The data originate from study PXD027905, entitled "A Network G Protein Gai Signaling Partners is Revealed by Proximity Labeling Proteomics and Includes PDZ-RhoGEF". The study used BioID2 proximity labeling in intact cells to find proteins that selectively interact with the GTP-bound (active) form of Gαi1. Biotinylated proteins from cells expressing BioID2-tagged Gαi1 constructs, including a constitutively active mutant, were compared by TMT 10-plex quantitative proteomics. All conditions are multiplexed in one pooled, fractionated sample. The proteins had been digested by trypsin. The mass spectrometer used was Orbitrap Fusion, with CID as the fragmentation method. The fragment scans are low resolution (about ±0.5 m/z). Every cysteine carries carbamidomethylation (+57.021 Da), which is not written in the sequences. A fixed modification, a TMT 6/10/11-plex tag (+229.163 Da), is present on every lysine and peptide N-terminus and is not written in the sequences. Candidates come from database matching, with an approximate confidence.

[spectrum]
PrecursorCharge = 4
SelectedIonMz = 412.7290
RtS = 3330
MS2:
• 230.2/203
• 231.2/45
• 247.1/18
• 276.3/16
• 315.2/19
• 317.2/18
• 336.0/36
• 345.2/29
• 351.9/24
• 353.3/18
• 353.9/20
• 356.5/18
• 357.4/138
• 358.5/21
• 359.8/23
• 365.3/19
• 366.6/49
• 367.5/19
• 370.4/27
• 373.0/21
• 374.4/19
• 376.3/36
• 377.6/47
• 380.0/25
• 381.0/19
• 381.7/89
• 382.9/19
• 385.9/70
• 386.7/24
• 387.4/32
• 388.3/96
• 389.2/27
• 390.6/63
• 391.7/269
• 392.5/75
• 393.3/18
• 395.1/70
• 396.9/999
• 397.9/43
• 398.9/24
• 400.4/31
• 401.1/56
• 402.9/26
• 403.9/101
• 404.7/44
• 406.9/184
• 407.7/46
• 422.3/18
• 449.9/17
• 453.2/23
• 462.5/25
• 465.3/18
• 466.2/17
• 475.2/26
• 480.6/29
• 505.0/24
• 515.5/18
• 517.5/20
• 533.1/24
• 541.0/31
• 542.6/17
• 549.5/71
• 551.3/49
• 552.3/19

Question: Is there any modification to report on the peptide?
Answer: Yes. Modification entry: oxidation on M6.

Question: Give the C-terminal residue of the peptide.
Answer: Arginine, written R.

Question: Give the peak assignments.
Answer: 388.3 [y3], 551.3 [y4], 230.2 [y5^3], 389.2 [y3 isotope], 552.3 [y4 isotope]

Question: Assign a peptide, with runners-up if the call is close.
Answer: RVNTLM(+15.99)HYNVR
Assignment confidence: 0.85

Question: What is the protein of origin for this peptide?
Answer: Plexin-B2 (PLXNB2, O15031), residues 1541 to 1551.

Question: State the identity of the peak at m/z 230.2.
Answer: Assignment for m/z 230.2: y5^3, i.e. the last 5 residues (HYNVR), charge 3+.

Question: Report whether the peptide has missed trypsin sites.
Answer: The number of missed sites is 1: after R1.